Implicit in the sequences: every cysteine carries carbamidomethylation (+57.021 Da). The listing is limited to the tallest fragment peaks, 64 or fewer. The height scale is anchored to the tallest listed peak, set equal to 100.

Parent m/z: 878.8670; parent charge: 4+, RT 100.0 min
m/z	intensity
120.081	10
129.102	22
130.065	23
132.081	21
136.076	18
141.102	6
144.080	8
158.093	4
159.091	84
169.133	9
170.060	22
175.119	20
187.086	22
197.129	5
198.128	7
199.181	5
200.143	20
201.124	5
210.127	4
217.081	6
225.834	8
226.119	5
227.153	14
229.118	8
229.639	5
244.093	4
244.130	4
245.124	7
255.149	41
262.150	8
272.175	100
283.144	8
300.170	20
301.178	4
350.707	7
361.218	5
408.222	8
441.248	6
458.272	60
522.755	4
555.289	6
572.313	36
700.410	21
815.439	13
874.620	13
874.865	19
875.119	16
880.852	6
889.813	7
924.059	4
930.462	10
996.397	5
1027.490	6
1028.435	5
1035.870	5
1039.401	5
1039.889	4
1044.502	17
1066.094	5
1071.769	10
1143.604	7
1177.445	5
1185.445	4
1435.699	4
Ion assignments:
- y1, 175.119
- y2, 262.150
- y3, 361.218
- y4, 458.272
- y4 2+, 229.639
- y5, 572.313
- y6, 700.410
- y6 2+, 350.707
- y7, 815.439
- y7 2+, 408.222
- y8, 930.462
- y9, 1044.502
- y9 2+, 522.755
- y26 3+, 1071.769
- b2, 300.170
- y1-NH3, 158.093
- y2-NH3, 245.124
- y4-NH3, 441.248
- y5-NH3, 555.289
- y9-NH3, 1027.490
- a2, 272.175
- p-NH3 4+, 874.620
- int(PV-CO), 169.133
- int(PV), 197.129
- int(LD-CO), 201.124
- int(DT), 217.081
- int(LD), 229.118
- int(NE), 244.093
- int(DK), 244.130
- F immonium, 120.081
- Y immonium, 136.076
- W immonium, 159.091
- p-NH3 4+ isotope, 874.865
- p-NH3 4+ 2nd isotope, 875.119
Candidate: WILDTDTFNEWMNEEDYEVNDDKNPVSR and a calcium ion in place of two protons (+37.947 Da), position not fixed by the fragments (confidence 40%)

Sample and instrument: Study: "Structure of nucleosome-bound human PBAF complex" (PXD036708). Species of origin: Homo sapiens. Sample details: strain: Expi293F; material: purified recombinant PBAF complex bound to acetylated nucleosome; treatment: DSS cross-linking with ADP-BeF3. Protease: trypsin. Spectra were acquired by HCD fragmentation; the instrument was Q Exactive.